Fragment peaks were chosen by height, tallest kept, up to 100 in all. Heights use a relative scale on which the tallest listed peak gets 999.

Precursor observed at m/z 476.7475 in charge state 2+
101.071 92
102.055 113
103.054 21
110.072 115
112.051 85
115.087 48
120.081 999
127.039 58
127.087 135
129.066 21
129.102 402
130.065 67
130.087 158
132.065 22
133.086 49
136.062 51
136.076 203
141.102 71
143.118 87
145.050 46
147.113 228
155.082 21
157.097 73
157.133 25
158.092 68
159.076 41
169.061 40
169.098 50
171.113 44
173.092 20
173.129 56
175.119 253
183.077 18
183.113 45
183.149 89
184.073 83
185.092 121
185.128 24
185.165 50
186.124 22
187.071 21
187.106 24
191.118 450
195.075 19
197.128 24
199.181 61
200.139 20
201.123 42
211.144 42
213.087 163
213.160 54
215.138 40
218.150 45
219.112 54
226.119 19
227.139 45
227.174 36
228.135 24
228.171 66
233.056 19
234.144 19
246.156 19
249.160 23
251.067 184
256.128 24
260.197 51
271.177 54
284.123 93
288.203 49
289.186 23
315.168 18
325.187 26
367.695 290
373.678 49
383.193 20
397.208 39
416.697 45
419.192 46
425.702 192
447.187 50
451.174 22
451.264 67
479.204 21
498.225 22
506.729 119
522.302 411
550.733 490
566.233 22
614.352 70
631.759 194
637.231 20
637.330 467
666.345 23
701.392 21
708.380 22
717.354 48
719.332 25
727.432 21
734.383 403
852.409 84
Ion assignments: y1 +R 175.119, y2 +I 288.203, y3 +Y 451.264, y4 +A 522.302, y5 +D 637.330, y6 +P 734.383, y6^2+ 367.695, b2 +AF 219.112, y1-17 158.092, y2-17 271.177, y6-17 717.354, a2 191.118, DA-28 internal 159.076, PD-28 internal 185.092, DA internal 187.071, PD internal 213.087, PDA internal 284.123, PDAY internal 447.187, immonium F 120.081, immonium Y 136.076
Leading candidate: AFPDAYIR
Confidence in the match: very strong
Modified residues: none
Formula: C45H65N11O12
Calculated monoisotopic mass: 951.4814 Da
Error: -1.0 ppm
Explained intensity: 46%
Bond coverage: 6 of 7
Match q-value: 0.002
From protein: Ribulose bisphosphate carboxylase small subunit, chloroplastic (RBCS, A0A9D4YWU3)
Position in protein: 139-146
Organism: Chlorella vulgaris
Residues the ladder does not order: A1-F2

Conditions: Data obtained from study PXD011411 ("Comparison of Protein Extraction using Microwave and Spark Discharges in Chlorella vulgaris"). Sample origin: Chlorella vulgaris. Sample details: material: whole cells; treatment: spark discharge; extract: pellet; time: directly processed. The proteins underwent trypsin digestion. Acquisition: HCD on Q Exactive.